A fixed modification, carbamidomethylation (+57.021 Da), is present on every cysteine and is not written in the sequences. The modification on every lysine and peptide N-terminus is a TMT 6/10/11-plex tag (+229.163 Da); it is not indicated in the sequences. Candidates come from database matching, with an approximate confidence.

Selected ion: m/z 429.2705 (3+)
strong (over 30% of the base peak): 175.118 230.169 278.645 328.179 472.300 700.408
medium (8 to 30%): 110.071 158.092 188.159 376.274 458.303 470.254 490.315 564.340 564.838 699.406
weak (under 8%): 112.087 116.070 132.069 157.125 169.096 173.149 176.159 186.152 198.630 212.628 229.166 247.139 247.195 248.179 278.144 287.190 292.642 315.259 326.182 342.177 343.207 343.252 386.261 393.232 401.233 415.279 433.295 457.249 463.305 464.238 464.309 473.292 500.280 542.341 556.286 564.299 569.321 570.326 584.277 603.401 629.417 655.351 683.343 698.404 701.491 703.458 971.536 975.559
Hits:
1) IEKNPAR 98%
Formula: C51[13C]8H102N14[15N]2O15
Theoretical neutral mass: 1284.7920 Da
Mass error: -1.8 ppm
Explained intensity: 30%
Backbone bonds with an ion: 4 of 6
Protein: Paraspeckle component 1 (Pspc1, Q8R326)
Position in protein: 12-18
Species: Mus musculus
Precursor neutral mass: 1284.790 Da
Interpreted peaks: imm(R-NH3) 112.087, y(1)-NH3 158.092, y(1) 175.118, tag ion 230.169, a(1) 315.259, y(3)-NH3 326.182, y(3) 343.207, b(1) 343.252, b(3)++ 415.279, y(4) 457.249

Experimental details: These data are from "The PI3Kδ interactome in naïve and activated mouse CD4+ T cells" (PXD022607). Sample species: Mus musculus. Recorded for this sample: material: CD4+ T cell blasts; extract: streptavidin affinity purification; mixed: p110δ-AviTag vs control pull-down, unstimulated vs TCR-stimulated. Protease used: trypsin. Instrument and fragmentation method: Q Exactive Plus, HCD.